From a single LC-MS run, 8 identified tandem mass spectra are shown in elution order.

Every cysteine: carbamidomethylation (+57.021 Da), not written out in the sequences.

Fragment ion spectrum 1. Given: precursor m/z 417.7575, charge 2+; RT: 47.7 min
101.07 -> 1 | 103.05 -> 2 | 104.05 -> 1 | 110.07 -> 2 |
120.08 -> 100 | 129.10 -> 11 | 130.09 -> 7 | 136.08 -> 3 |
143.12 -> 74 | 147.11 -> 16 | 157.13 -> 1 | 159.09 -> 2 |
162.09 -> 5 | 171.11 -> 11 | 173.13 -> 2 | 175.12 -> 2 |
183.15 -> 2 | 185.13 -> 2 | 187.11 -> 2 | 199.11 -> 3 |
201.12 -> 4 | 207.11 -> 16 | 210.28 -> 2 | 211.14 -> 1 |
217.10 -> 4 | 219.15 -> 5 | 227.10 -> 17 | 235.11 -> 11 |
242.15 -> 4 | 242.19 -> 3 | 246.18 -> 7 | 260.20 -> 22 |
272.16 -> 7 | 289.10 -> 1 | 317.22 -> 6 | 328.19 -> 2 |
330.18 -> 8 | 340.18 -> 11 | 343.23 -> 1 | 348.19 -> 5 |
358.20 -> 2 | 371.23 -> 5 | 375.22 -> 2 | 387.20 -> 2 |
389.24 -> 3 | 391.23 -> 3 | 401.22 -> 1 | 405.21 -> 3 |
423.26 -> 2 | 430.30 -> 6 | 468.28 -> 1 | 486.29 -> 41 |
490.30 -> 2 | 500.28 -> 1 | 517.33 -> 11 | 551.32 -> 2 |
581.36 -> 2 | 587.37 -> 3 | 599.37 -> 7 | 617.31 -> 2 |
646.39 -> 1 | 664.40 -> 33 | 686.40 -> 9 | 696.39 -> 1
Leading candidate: GIFSLAVK (confidence 99%)
PTMs: none
Molecular formula: C40H67N9O10
Monoisotopic mass: 833.5011 Da
Measured neutral mass: 833.500 Da
Fragment ions:
| m/z | ion |
|---|---|
| 120.08 | Imm-F |
| 129.10 | y1-H2O |
| 130.09 | y1-NH3 |
| 143.12 | a2 |
| 147.11 | y1 |
| 157.13 | int LA-CO |
| 171.11 | b2 |
| 173.13 | int SL-CO |
| 185.13 | int LA |
| 201.12 | int SL |
| 246.18 | y2 |
| 272.16 | int SLA |
| 317.22 | y3 |
| 371.23 | int SLAV |
| 387.20 | b4-H2O |
| 405.21 | b4 |
| 430.30 | y4 |
| 500.28 | b5-H2O |
| 517.33 | y5 |
| 646.39 | y6-H2O |
| 664.40 | y6 |
Looks chimeric with: FSIPELK [z=2] - b2 235.11, y2 260.20, b3 348.19, y3 389.24, y4 486.29, y5 599.37, y6 686.40

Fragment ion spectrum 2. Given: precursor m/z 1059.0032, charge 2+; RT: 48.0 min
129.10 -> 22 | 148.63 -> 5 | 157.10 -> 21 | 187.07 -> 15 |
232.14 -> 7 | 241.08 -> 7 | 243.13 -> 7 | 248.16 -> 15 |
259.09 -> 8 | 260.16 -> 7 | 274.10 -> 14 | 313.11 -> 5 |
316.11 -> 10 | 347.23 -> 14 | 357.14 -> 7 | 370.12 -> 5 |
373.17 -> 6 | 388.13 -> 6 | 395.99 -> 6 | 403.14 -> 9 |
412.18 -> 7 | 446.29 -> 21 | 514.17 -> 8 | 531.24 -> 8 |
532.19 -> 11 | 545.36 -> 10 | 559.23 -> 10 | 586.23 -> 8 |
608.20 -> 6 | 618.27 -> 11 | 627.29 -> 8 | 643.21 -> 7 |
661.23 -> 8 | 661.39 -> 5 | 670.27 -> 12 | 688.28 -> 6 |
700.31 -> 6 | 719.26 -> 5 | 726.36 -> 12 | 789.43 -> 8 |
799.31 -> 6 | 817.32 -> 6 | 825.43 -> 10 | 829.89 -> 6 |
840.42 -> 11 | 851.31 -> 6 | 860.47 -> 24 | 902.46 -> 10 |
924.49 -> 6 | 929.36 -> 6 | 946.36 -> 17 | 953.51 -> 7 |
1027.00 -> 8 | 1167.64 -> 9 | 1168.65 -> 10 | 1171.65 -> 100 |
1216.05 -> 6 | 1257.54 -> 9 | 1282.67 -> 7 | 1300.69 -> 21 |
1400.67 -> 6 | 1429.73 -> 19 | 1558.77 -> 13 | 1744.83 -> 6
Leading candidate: GVESGEEEEPTIAEDVVVTK (confidence 90%)
PTMs: none
Molecular formula: C89H145N21O38
Monoisotopic mass: 2116.0059 Da
Measured neutral mass: 2115.992 Da
Fragment ions:
| m/z | ion |
|---|---|
| 129.10 | a2 |
| 157.10 | b2 |
| 187.07 | int GE |
| 241.08 | int EE-H2O |
| 248.16 | y2 |
| 259.09 | int EE |
| 274.10 | int ESG |
| 316.11 | int GEE |
| 347.23 | y3 |
| 370.12 | int EEE-H2O |
| 373.17 | b4 |
| 388.13 | int EEE |
| 403.14 | int ESGE |
| 412.18 | b5-H2O |
| 446.29 | y4 |
| 545.36 | y5 |
| 559.23 | b6 |
| 627.29 | int PTIAED |
| 670.27 | b7-H2O |
| 688.28 | b7 |
| 789.43 | y7 |
| 799.31 | b8-H2O |
| 817.32 | b8 |
| 860.47 | y8 |
| 946.36 | b9 |
| 1171.65 | y11 |
| 1257.54 | b12 |
| 1282.67 | y12-H2O |
| 1300.69 | y12 |
| 1429.73 | y13 |
| 1558.77 | y14 |
| 1744.83 | y16 |

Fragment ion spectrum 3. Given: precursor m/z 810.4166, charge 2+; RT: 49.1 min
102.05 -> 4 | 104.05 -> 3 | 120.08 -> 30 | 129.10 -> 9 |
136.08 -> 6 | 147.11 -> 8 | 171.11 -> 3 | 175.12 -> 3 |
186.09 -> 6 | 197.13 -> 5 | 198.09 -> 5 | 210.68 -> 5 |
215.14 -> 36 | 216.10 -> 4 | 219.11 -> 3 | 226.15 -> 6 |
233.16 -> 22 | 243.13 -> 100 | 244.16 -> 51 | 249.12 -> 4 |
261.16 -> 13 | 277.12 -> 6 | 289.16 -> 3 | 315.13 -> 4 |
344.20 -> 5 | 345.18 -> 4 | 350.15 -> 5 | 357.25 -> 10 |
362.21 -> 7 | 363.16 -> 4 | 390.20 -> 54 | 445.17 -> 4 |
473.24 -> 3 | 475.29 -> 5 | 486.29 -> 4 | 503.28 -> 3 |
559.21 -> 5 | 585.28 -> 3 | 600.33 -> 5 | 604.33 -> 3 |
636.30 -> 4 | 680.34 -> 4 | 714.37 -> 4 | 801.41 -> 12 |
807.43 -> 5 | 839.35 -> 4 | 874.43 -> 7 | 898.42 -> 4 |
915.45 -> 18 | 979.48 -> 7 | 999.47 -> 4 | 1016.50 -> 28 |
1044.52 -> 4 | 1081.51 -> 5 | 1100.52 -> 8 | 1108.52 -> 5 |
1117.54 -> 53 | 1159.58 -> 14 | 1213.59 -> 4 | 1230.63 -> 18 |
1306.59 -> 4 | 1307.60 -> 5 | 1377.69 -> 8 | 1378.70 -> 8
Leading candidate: LEFLTTNSNNELPK (confidence 99%)
PTMs: none
Molecular formula: C71H114N18O25
Monoisotopic mass: 1618.8203 Da
Measured neutral mass: 1618.819 Da
Fragment ions:
| m/z | ion |
|---|---|
| 102.05 | Imm-E |
| 120.08 | Imm-F |
| 129.10 | y1-H2O |
| 147.11 | y1 |
| 198.09 | int TN-H2O |
| 215.14 | a2 |
| 216.10 | int TN |
| 226.15 | y2-H2O |
| 233.16 | int FL-CO |
| 243.13 | b2 |
| 244.16 | y2 |
| 249.12 | int EF-CO |
| 261.16 | int FL |
| 277.12 | int EF |
| 357.25 | y3 |
| 362.21 | a3 |
| 390.20 | b3 |
| 445.17 | int SNNE |
| 475.29 | a4 |
| 486.29 | y4 |
| 503.28 | b4 |
| 600.33 | y5 |
| 604.33 | b5 |
| 680.34 | y12-H2O++ |
| 714.37 | y6 |
| 801.41 | y7 |
| 898.42 | y8-NH3 |
| 915.45 | y8 |
| 999.47 | y9-NH3 |
| 1016.50 | y9 |
| 1100.52 | y10-NH3 |
| 1117.54 | y10 |
| 1230.63 | y11 |
| 1377.69 | y12 |
| 1378.70 | y12 13C |

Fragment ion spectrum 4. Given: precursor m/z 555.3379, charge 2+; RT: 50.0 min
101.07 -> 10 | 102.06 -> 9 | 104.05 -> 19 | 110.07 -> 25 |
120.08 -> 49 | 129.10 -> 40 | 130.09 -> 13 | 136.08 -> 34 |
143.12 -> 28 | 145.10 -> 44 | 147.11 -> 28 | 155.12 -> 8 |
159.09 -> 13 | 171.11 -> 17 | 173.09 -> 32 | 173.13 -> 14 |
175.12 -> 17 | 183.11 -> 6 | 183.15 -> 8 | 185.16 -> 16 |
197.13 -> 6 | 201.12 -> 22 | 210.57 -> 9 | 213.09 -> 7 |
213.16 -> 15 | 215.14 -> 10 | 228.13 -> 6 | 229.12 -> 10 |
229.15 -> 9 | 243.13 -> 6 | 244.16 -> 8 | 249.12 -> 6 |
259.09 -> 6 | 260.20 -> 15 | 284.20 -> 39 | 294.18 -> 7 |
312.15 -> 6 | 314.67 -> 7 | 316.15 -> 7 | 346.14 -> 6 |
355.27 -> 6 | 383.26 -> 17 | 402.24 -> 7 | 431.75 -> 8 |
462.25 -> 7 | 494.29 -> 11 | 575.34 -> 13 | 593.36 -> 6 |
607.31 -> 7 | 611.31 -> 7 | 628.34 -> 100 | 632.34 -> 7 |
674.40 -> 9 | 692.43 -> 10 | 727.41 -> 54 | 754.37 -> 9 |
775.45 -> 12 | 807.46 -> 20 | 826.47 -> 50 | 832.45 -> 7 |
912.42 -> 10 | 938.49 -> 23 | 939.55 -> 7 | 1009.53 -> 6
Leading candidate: GLIVVPENLR (confidence 99%)
PTMs: none
Molecular formula: C50H88N14O14
Monoisotopic mass: 1108.6604 Da
Measured neutral mass: 1108.661 Da
Fragment ions:
| m/z | ion |
|---|---|
| 102.06 | Imm-E |
| 143.12 | a2 |
| 171.11 | b2 |
| 175.12 | y1 |
| 284.20 | b3 |
| 314.67 | y5++ |
| 355.27 | a4 |
| 383.26 | b4 |
| 402.24 | y3 |
| 611.31 | y5-NH3 |
| 628.34 | y5 |
| 727.41 | y6 |
| 826.47 | y7 |
| 939.55 | y8 |

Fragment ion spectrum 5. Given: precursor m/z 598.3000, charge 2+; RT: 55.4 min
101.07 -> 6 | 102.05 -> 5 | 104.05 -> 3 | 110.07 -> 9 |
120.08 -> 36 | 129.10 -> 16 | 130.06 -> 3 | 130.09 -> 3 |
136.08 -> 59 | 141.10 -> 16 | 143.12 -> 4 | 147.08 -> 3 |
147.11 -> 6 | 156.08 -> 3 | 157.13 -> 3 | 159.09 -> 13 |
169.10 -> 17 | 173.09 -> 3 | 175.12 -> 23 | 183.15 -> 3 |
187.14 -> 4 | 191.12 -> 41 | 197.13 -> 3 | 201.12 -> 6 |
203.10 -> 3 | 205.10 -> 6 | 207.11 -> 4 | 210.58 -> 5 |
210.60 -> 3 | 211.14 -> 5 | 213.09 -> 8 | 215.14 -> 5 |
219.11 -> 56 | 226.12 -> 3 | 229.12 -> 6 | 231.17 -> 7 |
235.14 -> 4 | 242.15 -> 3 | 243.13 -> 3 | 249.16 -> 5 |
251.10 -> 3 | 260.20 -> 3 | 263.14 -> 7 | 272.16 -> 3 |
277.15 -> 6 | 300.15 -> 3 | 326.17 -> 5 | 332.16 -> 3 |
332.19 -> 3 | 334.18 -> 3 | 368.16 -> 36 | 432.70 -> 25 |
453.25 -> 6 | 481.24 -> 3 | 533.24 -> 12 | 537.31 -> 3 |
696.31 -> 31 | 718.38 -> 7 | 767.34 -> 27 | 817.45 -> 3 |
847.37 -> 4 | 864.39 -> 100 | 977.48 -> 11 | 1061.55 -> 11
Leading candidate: AFLPAYGWDR (confidence 99%)
PTMs: none
Molecular formula: C58H78N14O14
Monoisotopic mass: 1194.5822 Da
Measured neutral mass: 1194.585 Da
Fragment ions:
| m/z | ion |
|---|---|
| 120.08 | Imm-F |
| 136.08 | Imm-Y |
| 141.10 | int PA-CO |
| 159.09 | Imm-W |
| 169.10 | int PA |
| 175.12 | y1 |
| 183.15 | int LP-CO |
| 191.12 | a2 |
| 211.14 | int LP |
| 219.11 | b2 |
| 332.16 | int PAY |
| 332.19 | b3 |
| 432.70 | y7++ |
| 533.24 | y4 |
| 696.31 | y5 |
| 767.34 | y6 |
| 847.37 | y7-NH3 |
| 864.39 | y7 |
| 977.48 | y8 |

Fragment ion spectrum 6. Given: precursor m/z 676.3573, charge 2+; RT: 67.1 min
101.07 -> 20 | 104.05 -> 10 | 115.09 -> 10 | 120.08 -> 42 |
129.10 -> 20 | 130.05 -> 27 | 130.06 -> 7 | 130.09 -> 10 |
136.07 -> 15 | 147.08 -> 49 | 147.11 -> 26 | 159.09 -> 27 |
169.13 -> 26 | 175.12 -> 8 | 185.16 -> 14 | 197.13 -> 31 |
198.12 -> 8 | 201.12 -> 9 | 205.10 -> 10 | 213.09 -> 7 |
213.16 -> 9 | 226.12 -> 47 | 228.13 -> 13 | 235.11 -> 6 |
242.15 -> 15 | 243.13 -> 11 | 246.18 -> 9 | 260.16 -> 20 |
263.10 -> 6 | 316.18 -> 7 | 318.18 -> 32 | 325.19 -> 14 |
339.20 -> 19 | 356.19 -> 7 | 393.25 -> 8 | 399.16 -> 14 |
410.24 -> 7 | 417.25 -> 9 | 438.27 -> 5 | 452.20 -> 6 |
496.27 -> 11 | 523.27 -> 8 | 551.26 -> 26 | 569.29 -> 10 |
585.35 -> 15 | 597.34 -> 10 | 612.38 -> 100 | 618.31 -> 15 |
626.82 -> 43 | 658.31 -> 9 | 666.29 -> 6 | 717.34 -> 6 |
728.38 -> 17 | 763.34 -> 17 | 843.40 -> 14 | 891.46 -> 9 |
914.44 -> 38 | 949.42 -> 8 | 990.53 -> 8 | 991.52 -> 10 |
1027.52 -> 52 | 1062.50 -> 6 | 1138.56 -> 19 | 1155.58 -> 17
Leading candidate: VPQLADMGFFVK (confidence 99%)
PTMs: none
Molecular formula: C64H98N14O16S
Monoisotopic mass: 1350.7006 Da
Measured neutral mass: 1350.700 Da
Fragment ions:
| m/z | ion |
|---|---|
| 101.07 | Imm-Q |
| 104.05 | Imm-M |
| 120.08 | Imm-F |
| 129.10 | y1-H2O |
| 130.09 | y1-NH3 |
| 147.11 | y1 |
| 169.13 | a2 |
| 197.13 | b2 |
| 246.18 | y2 |
| 325.19 | b3 |
| 339.20 | int PQL |
| 393.25 | y3 |
| 410.24 | int PQLA |
| 438.27 | b4 |
| 569.29 | y10-H2O++ |
| 597.34 | y5 |
| 618.31 | y11-NH3++ |
| 626.82 | y11++ |
| 728.38 | y6 |
| 843.40 | y7 |
| 914.44 | y8 |
| 1027.52 | y9 |
| 1138.56 | y10-NH3 |
| 1155.58 | y10 |

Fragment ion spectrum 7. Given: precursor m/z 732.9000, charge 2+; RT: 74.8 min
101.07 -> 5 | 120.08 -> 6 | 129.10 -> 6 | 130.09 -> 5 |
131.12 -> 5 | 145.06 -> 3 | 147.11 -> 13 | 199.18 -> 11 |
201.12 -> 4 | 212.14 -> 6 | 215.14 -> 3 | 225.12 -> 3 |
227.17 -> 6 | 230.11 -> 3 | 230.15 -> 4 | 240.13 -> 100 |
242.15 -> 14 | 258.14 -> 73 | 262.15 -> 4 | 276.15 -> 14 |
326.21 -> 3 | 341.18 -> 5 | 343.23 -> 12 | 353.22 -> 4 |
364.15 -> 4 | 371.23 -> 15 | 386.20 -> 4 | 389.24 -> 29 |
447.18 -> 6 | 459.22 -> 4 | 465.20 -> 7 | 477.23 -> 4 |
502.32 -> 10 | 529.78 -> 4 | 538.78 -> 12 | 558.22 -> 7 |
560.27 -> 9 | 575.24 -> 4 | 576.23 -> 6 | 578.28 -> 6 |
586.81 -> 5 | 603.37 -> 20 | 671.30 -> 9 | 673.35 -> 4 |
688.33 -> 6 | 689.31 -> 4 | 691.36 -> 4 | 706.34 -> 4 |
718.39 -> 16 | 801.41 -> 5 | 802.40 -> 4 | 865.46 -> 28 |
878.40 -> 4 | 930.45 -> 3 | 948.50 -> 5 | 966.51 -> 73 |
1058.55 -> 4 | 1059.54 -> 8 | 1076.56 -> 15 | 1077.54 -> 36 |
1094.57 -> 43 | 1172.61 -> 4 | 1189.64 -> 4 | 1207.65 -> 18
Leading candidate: GSLLQTFDTILEK (confidence 99%)
PTMs: none
Molecular formula: C66H109N15O22
Monoisotopic mass: 1463.7872 Da
Measured neutral mass: 1463.785 Da
Fragment ions:
| m/z | ion |
|---|---|
| 101.07 | Imm-Q |
| 120.08 | Imm-F |
| 129.10 | y1-H2O |
| 130.09 | y1-NH3 |
| 145.06 | b2 |
| 147.11 | y1 |
| 199.18 | int LL-CO |
| 201.12 | int SL |
| 215.14 | int TI |
| 227.17 | int LL |
| 230.11 | int QT |
| 230.15 | a3 |
| 240.13 | b3-H2O |
| 242.15 | int LQ |
| 258.14 | b3 |
| 276.15 | y2 |
| 343.23 | a4 |
| 353.22 | b4-H2O |
| 364.15 | int TFD |
| 371.23 | b4 |
| 389.24 | y3 |
| 465.20 | int TFDT |
| 477.23 | int FDTI |
| 502.32 | y4 |
| 538.78 | y9-H2O++ |
| 603.37 | y5 |
| 718.39 | y6 |
| 865.46 | y7 |
| 948.50 | y8-H2O |
| 966.51 | y8 |
| 1058.55 | b10-H2O |
| 1059.54 | b10-NH3 |
| 1076.56 | b10 |
| 1077.54 | y9-NH3 |
| 1094.57 | y9 |
| 1172.61 | b11-NH3 |
| 1189.64 | b11 |
| 1207.65 | y10 |

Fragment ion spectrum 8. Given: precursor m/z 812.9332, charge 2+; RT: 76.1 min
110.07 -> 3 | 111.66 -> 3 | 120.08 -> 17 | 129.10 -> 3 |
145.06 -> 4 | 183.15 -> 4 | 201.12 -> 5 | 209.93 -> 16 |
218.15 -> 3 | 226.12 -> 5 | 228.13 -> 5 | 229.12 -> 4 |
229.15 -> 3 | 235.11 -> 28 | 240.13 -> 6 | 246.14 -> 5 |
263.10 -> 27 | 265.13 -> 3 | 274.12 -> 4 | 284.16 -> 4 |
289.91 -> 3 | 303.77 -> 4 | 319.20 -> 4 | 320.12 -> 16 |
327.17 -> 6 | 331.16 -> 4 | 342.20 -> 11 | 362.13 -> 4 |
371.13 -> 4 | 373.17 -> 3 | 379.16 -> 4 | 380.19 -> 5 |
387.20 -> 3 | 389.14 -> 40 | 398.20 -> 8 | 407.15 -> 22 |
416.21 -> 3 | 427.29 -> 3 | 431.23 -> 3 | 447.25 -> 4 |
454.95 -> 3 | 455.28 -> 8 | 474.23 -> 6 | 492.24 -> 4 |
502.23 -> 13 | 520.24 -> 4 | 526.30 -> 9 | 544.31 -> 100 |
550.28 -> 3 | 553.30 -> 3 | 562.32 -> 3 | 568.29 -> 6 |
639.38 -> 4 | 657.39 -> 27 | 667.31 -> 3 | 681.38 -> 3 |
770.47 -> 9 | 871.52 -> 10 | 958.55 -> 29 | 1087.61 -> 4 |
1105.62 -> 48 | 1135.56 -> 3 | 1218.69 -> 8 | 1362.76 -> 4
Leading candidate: DFGSIFSTLLPGATAK (confidence 99%)
PTMs: none
Molecular formula: C75H117N17O23
Monoisotopic mass: 1623.8508 Da
Measured neutral mass: 1623.852 Da
Fragment ions:
| m/z | ion |
|---|---|
| 120.08 | Imm-F |
| 129.10 | y1-H2O |
| 145.06 | int GS |
| 201.12 | y2-NH3 |
| 218.15 | y2 |
| 226.12 | int PGA |
| 235.11 | a2 |
| 263.10 | b2 |
| 319.20 | y3 |
| 320.12 | b3 |
| 327.17 | int PGAT |
| 379.16 | a4 |
| 389.14 | b4-H2O |
| 398.20 | int PGATA |
| 407.15 | b4 |
| 447.25 | y5 |
| 502.23 | b5-H2O |
| 520.24 | b5 |
| 526.30 | y6-H2O |
| 544.31 | y6 |
| 639.38 | y7-H2O |
| 657.39 | y7 |
| 667.31 | b6 |
| 770.47 | y8 |
| 871.52 | y9 |
| 958.55 | y10 |
| 1087.61 | y11-H2O |
| 1105.62 | y11 |
| 1218.69 | y12 |
| 1362.76 | y14 |

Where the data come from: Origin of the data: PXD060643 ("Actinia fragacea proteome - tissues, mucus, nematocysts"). The sample under study is from Actinia fragacea. The proteins had been digested by trypsin. Instrument | Q Exactive HF.